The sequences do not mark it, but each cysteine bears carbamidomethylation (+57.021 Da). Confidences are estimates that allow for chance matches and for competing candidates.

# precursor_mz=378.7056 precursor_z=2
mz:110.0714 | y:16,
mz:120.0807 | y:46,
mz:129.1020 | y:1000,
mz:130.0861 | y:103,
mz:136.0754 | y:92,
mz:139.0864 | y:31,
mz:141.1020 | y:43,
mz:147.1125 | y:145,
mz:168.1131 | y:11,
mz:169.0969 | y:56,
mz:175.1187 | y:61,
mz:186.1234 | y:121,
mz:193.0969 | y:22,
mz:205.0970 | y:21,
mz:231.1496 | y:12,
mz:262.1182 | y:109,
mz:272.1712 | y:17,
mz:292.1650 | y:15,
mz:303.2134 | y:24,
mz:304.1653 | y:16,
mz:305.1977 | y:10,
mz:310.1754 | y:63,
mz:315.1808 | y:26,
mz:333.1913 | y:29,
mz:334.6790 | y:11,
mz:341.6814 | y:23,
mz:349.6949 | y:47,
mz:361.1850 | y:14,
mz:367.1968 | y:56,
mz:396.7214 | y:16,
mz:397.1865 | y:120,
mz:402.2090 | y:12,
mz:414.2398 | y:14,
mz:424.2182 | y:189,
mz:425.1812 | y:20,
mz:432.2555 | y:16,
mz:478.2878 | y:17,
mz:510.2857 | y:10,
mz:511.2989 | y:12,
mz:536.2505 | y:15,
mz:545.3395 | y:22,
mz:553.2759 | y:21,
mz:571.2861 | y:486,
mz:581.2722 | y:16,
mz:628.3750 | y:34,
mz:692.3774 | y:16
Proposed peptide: GKFGGYK (prob. 99%)
Bonds covered: 5 of 6
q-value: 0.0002
Species: Homo sapiens
Peak assignments:
mz:110.0714 | y:16 | assignment:unknown,
mz:120.0807 | y:46 | assignment:imm. F,
mz:129.1020 | y:1000 | assignment:y1-H2O,
mz:130.0861 | y:103 | assignment:y1-NH3,
mz:136.0754 | y:92 | assignment:imm. Y,
mz:139.0864 | y:31 | assignment:unknown,
mz:141.1020 | y:43 | assignment:unknown,
mz:147.1125 | y:145 | assignment:y1,
mz:168.1131 | y:11 | assignment:b2-H2O,
mz:169.0969 | y:56 | assignment:b2-NH3,
mz:175.1187 | y:61 | assignment:unknown,
mz:186.1234 | y:121 | assignment:b2,
mz:193.0969 | y:22 | assignment:unknown,
mz:205.0970 | y:21 | assignment:int. FG,
mz:231.1496 | y:12 | assignment:unknown,
mz:262.1182 | y:109 | assignment:int. FGG,
mz:272.1712 | y:17 | assignment:unknown,
mz:292.1650 | y:15 | assignment:y2-H2O,
mz:303.2134 | y:24 | assignment:unknown,
mz:304.1653 | y:16 | assignment:unknown,
mz:305.1977 | y:10 | assignment:a3,
mz:310.1754 | y:63 | assignment:y2,
mz:315.1808 | y:26 | assignment:b3-H2O,
mz:333.1913 | y:29 | assignment:b3,
mz:334.6790 | y:11 | assignment:unknown,
mz:341.6814 | y:23 | assignment:y6-NH3++,
mz:349.6949 | y:47 | assignment:unknown,
mz:361.1850 | y:14 | assignment:unknown,
mz:367.1968 | y:56 | assignment:y3,
mz:396.7214 | y:16 | assignment:unknown,
mz:397.1865 | y:120 | assignment:unknown,
mz:402.2090 | y:12 | assignment:unknown,
mz:414.2398 | y:14 | assignment:unknown,
mz:424.2182 | y:189 | assignment:y4,
mz:425.1812 | y:20 | assignment:int. FGGY,
mz:432.2555 | y:16 | assignment:unknown,
mz:478.2878 | y:17 | assignment:unknown,
mz:510.2857 | y:10 | assignment:unknown,
mz:511.2989 | y:12 | assignment:unknown,
mz:536.2505 | y:15 | assignment:unknown,
mz:545.3395 | y:22 | assignment:unknown,
mz:553.2759 | y:21 | assignment:unknown,
mz:571.2861 | y:486 | assignment:y5,
mz:581.2722 | y:16 | assignment:unknown,
mz:628.3750 | y:34 | assignment:unknown,
mz:692.3774 | y:16 | assignment:unknown

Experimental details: Sample organism: Homo sapiens. Conditions of this sample: material: right atrium biopsy; clinical group: mitral valve regurgitation; fraction: 11. Digestion enzyme: trypsin. Precursors were fragmented using HCD; instrument: Q Exactive.